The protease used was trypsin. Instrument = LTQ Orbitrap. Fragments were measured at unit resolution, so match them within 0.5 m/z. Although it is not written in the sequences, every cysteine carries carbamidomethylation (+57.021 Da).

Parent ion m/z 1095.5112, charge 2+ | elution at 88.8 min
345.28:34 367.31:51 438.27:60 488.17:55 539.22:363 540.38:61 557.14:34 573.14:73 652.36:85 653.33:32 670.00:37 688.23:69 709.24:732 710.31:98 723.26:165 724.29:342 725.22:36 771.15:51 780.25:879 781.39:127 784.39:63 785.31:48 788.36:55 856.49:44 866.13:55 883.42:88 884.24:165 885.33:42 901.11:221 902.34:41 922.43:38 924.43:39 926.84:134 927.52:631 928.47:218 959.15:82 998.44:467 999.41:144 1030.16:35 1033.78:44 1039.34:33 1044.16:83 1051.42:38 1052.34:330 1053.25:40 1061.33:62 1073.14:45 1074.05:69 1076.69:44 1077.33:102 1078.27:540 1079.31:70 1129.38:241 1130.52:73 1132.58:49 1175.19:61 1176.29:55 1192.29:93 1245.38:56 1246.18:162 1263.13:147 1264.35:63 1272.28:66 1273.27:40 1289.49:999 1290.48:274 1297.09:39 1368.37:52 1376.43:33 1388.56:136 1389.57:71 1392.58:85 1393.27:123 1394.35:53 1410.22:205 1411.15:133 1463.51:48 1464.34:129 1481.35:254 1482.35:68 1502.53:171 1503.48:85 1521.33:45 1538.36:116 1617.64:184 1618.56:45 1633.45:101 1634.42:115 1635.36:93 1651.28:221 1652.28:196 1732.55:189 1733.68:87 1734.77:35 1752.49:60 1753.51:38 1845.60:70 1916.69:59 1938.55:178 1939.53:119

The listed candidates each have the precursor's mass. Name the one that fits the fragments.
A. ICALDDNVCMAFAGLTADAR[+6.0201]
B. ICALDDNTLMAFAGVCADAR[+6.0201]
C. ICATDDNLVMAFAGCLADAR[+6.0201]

A, sequence ICALDDNVCMAFAGLTADAR[+6.0201].

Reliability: high
Fragment matches: 438.27 y4; 539.22 y5; 652.36 y6; 709.24 y7; 780.25 y8; 927.52 y9; 998.44 y10; 1129.38 y11; 1289.49 y12; 1388.56 y13; 1502.53 y14; 1617.64 y15; 1732.55 y16; 1845.60 y17; 1916.69 y18; 959.15 y18^2+; 573.14 b5; 688.23 b6; 901.11 b8; 1061.33 b9; 1192.29 b10; 1263.13 b11; 1410.22 b12; 1481.35 b13; 1538.36 b14; 1752.49 b16; 1938.55 b18; 670.00 b6-H2O; 883.42 b8-H2O; 884.24 b8-NH3; 1044.16 b9-NH3; 1175.19 b10-NH3; 1245.38 b11-H2O; 1246.18 b11-NH3; 1392.58 b12-H2O; 1393.27 b12-NH3; 1463.51 b13-H2O; 1464.34 b13-NH3; 1521.33 b14-NH3; 1633.45 b15-H2O; 1634.42 b15-NH3; 540.38 y5 iso1; 653.33 y6 iso1; 710.31 y7 iso1; 781.39 y8 iso1; 885.33 b8-NH3 iso1; 928.47 y9 iso1; 999.41 y10 iso1; 1130.52 y11 iso1; 1176.29 b10-NH3 iso1; 1290.48 y12 iso1; 1389.57 y13 iso1; 1394.35 b12-NH3 iso1; 1411.15 b12 iso1; 1482.35 b13 iso1; 1503.48 y14 iso1; 1618.56 y15 iso1; 1635.36 b15-NH3 iso1; 1733.68 y16 iso1; 1753.51 b16 iso1; 1939.53 b18 iso1